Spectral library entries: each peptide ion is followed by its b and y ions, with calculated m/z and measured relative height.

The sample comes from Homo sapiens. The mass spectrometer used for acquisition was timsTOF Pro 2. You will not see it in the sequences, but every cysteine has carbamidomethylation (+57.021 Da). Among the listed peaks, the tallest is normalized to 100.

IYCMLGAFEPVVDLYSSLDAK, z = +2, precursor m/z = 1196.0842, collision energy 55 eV
437.185 / 70 <b3>
446.261 / 66 <y4>
533.293 / 93 <y5>
568.226 / 100 <b4>
620.325 / 30 <y6>
681.310 / 98 <b5>
738.331 / 73 <b6>
783.388 / 41 <y7>
809.368 / 33 <b7>
956.437 / 95 <b8>
1085.479 / 58 <b9>
1281.601 / 86 <b11>
1306.689 / 63 <y12>

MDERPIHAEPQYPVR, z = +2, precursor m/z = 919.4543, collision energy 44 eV
532.218 / 100 <b4>
759.415 / 22 <y6>
959.495 / 41 <y8>
1079.494 / 69 <b9>
1306.690 / 28 <y11>

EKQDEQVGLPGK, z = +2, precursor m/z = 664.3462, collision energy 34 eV
301.187 / 100 <y3>
386.203 / 53 <b3>
414.271 / 43 <y4>
471.293 / 84 <y5>
501.230 / 26 <b4>
570.361 / 50 <y6>
630.273 / 40 <b5>
698.420 / 37 <y7>
758.332 / 26 <b6>
914.421 / 25 <b8>
942.489 / 18 <y9>
1027.505 / 39 <b9>
1070.548 / 17 <y10>

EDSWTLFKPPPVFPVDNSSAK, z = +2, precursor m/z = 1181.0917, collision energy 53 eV
392.214 / 93 <y4>
518.188 / 42 <b4>
619.236 / 89 <b5>
621.284 / 45 <y6>
732.320 / 7 <b6>
817.405 / 66 <y8>
879.388 / 76 <b7>
1007.483 / 100 <b8>
1104.536 / 29 <b9>
1257.647 / 29 <y12>
1354.700 / 93 <y13>

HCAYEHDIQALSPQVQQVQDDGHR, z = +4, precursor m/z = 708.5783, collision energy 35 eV
298.097 / 20 <b2>
369.199 / 31 <y3>
399.653 / 53 <b6++>
413.694 / 41 <y7++>
457.167 / 64 <b7++>
477.723 / 41 <y8++>
484.226 / 30 <y4>
513.709 / 31 <b8++>
577.738 / 16 <b9++>
591.286 / 100 <y10++>
599.253 / 25 <y5>
613.256 / 33 <b10++>
661.240 / 28 <b5>
669.798 / 42 <b11++>
703.842 / 42 <y12++>
713.314 / 87 <b12++>
727.312 / 64 <y6>
747.358 / 37 <y13++>
761.841 / 45 <b13++>
798.299 / 43 <b6>
825.870 / 49 <b14++>
826.380 / 53 <y7>
839.419 / 20 <y15++>
875.404 / 33 <b15++>
913.326 / 62 <b7>
939.434 / 21 <b16++>
954.439 / 77 <y8>
1026.410 / 26 <b8>
1082.497 / 22 <y9>
1181.566 / 12 <y10>
1225.505 / 17 <b10>
1338.590 / 19 <b11>
1406.677 / 6 <y12>
1425.622 / 26 <b12>
1493.709 / 16 <y13>

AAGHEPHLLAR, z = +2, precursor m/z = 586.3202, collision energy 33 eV
337.162 / 51 <b4>
359.240 / 66 <y3>
466.204 / 35 <b5>
563.257 / 51 <b6>
609.383 / 25 <y5>
706.436 / 100 <y6>
835.478 / 47 <y7>
972.537 / 15 <y8>
1029.559 / 31 <y9>

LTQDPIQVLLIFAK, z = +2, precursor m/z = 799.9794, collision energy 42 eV
365.218 / 40 <y3>
458.225 / 14 <b4>
478.302 / 45 <y4>
591.386 / 78 <y5>
668.361 / 57 <b6>
704.471 / 97 <y6>
803.539 / 45 <y7>
895.488 / 68 <b8>
931.598 / 52 <y8>
1044.682 / 100 <y9>
1141.734 / 93 <y10>
1256.761 / 34 <y11>

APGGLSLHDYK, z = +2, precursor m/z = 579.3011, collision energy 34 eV
310.176 / 46 <y2>
425.203 / 81 <y3>
562.262 / 68 <y4>
596.340 / 51 <b7>
675.346 / 72 <y5>
762.378 / 32 <y6>
848.426 / 38 <b9>
875.462 / 33 <y7>
932.484 / 53 <y8>
989.505 / 100 <y9>
1086.558 / 46 <y10>

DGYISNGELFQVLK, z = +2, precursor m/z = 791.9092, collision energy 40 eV
336.119 / 84 <b3>
359.265 / 48 <y3>
449.203 / 78 <b4>
487.324 / 52 <y4>
634.392 / 100 <y5>
747.476 / 58 <y6>
933.540 / 71 <y8>
1047.583 / 57 <y9>
1134.615 / 70 <y10>
1247.699 / 97 <y11>
1323.622 / 51 <b12>

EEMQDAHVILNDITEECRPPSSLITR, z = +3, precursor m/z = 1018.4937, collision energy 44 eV
259.092 / 98 <b2>
593.822 / 83 <y10++>
633.218 / 59 <b5>
704.256 / 74 <b6>
841.315 / 65 <b7>
870.504 / 54 <y8>
940.383 / 70 <b8>
1053.467 / 44 <b9>
1057.549 / 59 <y18++>
1107.083 / 100 <y19++>
1268.645 / 80 <y22++>
1280.594 / 61 <b11>
1440.181 / 39 <b25++>

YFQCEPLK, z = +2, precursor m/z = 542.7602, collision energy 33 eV
357.250 / 100 <y3>
486.292 / 62 <y4>
646.323 / 61 <y5>
774.381 / 46 <y6>
921.450 / 69 <y7>

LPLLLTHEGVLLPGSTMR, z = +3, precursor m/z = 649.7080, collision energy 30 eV
324.660 / 38 <y6++>
381.202 / 46 <y7++>
437.312 / 32 <b4>
487.787 / 50 <b9++>
537.321 / 42 <b10++>
550.396 / 31 <b5>
551.261 / 39 <y5>
593.863 / 37 <b11++>
648.313 / 100 <y6>
761.397 / 32 <y7>
868.990 / 27 <y16++>
874.482 / 22 <y8>
973.550 / 24 <y9>
1073.635 / 32 <b10>
1159.614 / 18 <y11>
1299.803 / 40 <b12>

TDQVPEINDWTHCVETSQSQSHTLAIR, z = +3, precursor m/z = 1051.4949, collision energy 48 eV
345.140 / 92 <b3>
359.240 / 66 <y3>
444.209 / 7 <b4>
472.324 / 42 <y4>
541.262 / 100 <b5>
573.372 / 32 <y5>
710.431 / 36 <y6>
797.463 / 32 <y7>
858.920 / 35 <y15++>
897.431 / 61 <b8>
925.521 / 40 <y8>
977.974 / 44 <y17++>
1012.553 / 15 <y9>
1185.548 / 67 <y20++>
1306.612 / 60 <y22++>
1355.138 / 95 <y23++>
1404.672 / 45 <y24++>

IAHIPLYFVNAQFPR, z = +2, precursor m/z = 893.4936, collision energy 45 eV
322.187 / 100 <b3>
435.271 / 90 <b4>
955.540 / 35 <b8>
978.516 / 44 <y8>
1141.579 / 52 <y9>
1351.716 / 55 <y11>
1367.747 / 21 <b12>